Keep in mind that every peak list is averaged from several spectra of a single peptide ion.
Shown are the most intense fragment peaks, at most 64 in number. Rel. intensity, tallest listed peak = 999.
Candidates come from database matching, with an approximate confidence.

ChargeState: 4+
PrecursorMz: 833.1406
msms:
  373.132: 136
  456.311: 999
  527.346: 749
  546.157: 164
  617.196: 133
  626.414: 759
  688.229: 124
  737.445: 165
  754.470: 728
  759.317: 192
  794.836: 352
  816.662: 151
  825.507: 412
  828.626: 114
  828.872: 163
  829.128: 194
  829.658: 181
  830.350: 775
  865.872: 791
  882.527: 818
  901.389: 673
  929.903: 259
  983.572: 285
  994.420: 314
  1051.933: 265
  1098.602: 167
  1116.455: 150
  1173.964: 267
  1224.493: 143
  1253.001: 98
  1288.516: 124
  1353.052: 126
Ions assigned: {"373.132": "internal-AGED", "456.311": "y4", "527.346": "y5", "626.414": "y6", "737.445": "y7-NH3", "754.470": "y7", "759.317": "b13 2+", "794.836": "b14 2+", "816.662": "b23 3+", "825.507": "y8", "828.626": "prec-H2O 4+", "828.872": "prec-NH3 4+", "829.128": "prec-NH3 4+ isotope", "830.350": "b15 2+", "865.872": "b16 2+", "882.527": "y9", "901.389": "b17 2+", "929.903": "b18 2+", "983.572": "y10", "994.420": "b19 2+", "1051.933": "b20 2+", "1098.602": "y11", "1116.455": "b21 2+", "1173.964": "b22 2+", "1224.493": "b23 2+", "1253.001": "b24 2+", "1288.516": "b25 2+"}
Matches:
  (+42.01)-AEPAEHRPAEEEEAAAAGEDEDTGAQVAPIVK, probability 99%
Modified residues: acetylation on the N-terminus; Molecular formula: C139H217N39O56; Matched intensity: 93%; Backbone bonds with an ion: 16 of 31

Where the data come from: Derived from Zea mays. Fragmentation was carried out by CID.